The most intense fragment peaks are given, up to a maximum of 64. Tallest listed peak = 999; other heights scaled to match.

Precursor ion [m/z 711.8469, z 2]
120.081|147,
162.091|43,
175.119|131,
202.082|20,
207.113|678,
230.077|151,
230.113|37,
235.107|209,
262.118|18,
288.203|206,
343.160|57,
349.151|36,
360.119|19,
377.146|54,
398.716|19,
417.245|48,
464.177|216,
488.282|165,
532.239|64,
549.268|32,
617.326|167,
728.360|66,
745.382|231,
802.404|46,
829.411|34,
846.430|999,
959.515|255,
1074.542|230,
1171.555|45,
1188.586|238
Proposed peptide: SFNDITQEAELR
Probability correct: 99%
Theoretical neutral mass: 1421.6787 Da
Share of listed intensity explained: 95%
Cleavages seen: 10 of 11
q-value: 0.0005
Protein's organism: Rattus norvegicus
Peptide ends: one end was not made by the enzyme
Residues the ladder does not order: S1-F2
Peak labels: 175.12 is y1, 288.20 is y2, 417.25 is y3, 488.28 is y4, 617.33 is y5, 745.38 is y6, 846.43 is y7, 959.52 is y8, 1074.54 is y9, 1188.59 is y10, 235.11 is b2, 349.15 is b3, 464.18 is b4, 728.36 is y6-NH3, 829.41 is y7-NH3, 1171.56 is y10-NH3, 207.11 is a2, 202.08 is int. ND-CO, 230.08 is int. ND, 230.11 is int. TQ, 262.12 is int. FN, 343.16 is int. NDI, 377.15 is int. FND, 120.08 is Imm-F

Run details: The sample was sourced from Rattus norvegicus. Recorded for this sample: method: nanoLC-MS/MS, data-dependent acquisition, label-free. The proteins were cleaved with trypsin.